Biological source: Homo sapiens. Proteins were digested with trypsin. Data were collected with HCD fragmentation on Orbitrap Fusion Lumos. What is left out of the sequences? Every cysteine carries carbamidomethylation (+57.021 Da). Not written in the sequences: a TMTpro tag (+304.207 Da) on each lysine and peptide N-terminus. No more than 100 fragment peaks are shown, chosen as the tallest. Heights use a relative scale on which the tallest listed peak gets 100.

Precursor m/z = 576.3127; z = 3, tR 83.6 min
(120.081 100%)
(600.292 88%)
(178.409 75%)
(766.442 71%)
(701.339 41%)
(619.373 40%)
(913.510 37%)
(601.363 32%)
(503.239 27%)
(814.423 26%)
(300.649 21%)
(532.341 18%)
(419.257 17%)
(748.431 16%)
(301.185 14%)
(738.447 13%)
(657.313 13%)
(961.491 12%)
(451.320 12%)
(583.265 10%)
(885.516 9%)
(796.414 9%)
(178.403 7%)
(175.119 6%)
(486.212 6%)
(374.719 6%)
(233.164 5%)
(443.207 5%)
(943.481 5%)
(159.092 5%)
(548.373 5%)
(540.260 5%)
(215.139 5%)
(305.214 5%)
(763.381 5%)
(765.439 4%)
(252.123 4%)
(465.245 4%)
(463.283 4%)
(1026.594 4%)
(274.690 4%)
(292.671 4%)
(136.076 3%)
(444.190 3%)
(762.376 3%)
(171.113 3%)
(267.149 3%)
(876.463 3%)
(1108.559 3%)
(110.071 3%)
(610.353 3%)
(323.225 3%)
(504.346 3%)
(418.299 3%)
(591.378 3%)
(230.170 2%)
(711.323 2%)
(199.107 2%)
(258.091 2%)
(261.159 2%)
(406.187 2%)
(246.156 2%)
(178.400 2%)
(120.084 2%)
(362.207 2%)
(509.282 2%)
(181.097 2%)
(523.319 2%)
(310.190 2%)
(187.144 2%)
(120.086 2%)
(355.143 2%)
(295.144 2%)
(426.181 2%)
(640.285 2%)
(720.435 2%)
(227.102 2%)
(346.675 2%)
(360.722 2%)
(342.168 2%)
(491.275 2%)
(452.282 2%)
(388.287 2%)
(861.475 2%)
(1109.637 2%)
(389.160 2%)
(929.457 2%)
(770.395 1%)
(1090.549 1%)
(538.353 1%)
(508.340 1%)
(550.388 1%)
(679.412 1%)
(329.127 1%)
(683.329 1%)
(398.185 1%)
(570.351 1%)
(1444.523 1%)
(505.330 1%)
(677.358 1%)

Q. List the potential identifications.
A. NLSFFLTPPCAR - very high, 99%

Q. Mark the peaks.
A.
| m/z | ion |
|---|---|
| 120.081 | F immonium |
| 171.113 | internal TP-CO |
| 175.119 | y1 |
| 181.097 | internal TP-H2O |
| 187.144 | internal LT-CO |
| 199.107 | internal TP |
| 215.139 | internal LT |
| 233.164 | internal FL-CO |
| 246.156 | y2 |
| 252.123 | y4^2 |
| 258.091 | internal PC |
| 261.159 | internal FL |
| 267.149 | internal FF-CO |
| 295.144 | internal FF |
| 300.649 | y5^2 |
| 305.214 | intact tag |
| 329.127 | internal PCA |
| 342.168 | y6-H2O^2 |
| 355.143 | internal PPC |
| 362.207 | internal FLT |
| 389.160 | y3-NH3 |
| 406.187 | y3 |
| 419.257 | b1 |
| 426.181 | internal PPCA |
| 486.212 | y4-NH3 |
| 503.239 | y4 |
| 504.346 | a2 |
| 532.341 | b2 |
| 583.265 | y5-NH3 |
| 591.378 | a3 |
| 600.292 | y5 |
| 601.363 | b3-H2O |
| 619.373 | b3 |
| 683.329 | y6-H2O |
| 701.339 | y6 |
| 738.447 | a4 |
| 748.431 | b4-H2O |
| 766.442 | b4 |
| 796.414 | y7-H2O |
| 814.423 | y7 |
| 885.516 | a5 |
| 913.510 | b5 |
| 943.481 | y8-H2O |
| 961.491 | y8 |
| 1026.594 | b6 |
| 1090.549 | y9-H2O |
| 1108.559 | y9 |
| 1109.637 | b7-H2O |

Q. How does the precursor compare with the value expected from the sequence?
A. Compared with the calculated m/z (576.3138), the error amounts to -2.0 ppm.

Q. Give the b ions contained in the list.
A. b1, b2, b3, b4, b5 and b6.

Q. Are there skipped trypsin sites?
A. Zero missed sites.

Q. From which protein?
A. Signal transducer and activator of transcription 1-alpha/beta (STAT1, P42224), residues 483 to 494.